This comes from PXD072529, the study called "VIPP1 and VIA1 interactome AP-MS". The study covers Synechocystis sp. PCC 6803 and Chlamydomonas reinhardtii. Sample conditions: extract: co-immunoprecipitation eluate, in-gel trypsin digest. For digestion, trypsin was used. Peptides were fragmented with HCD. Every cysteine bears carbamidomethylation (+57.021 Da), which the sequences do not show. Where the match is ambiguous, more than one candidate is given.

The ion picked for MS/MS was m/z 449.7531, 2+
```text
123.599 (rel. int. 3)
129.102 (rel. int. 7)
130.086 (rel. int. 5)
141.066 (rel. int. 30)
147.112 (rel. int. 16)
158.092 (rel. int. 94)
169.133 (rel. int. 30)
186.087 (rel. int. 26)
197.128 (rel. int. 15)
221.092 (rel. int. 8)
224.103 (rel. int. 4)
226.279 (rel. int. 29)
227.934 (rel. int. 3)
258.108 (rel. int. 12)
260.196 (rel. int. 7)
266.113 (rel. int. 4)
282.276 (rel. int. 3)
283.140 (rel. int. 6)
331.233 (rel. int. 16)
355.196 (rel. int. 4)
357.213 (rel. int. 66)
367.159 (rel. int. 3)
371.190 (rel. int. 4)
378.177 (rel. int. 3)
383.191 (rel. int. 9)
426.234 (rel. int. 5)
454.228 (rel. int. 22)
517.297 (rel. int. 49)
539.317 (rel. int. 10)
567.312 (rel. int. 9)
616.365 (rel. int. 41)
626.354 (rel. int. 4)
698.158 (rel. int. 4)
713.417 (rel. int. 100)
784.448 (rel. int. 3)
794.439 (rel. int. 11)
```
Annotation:
147.11,y1 +K
260.20,y2 +L
331.23,y3 +A
517.30,y5 +GE
616.37,y6 +V
713.42,y7 +P
357.21,y7++
784.45,y8 +A
186.09,b2 +NA
283.14,b3 +P
129.10,y1-H2O
130.09,y1-NH3
266.11,b3-NH3
158.09,a2
169.13,int. PV-CO
197.13,int. PV
258.11,int. GEA
371.19,int. GEAL
383.19,int. PVGE
454.23,int. PVGEA
567.31,int. PVGEAL
Likeliest peptide: NAPVGEALK
P(correct): 0.99
Competing matches: none
PTMs: none
Chemical formula: C39H67N11O13
Error: -0.4 ppm
Explained intensity: 81%
Cleavages seen: 7 of 8
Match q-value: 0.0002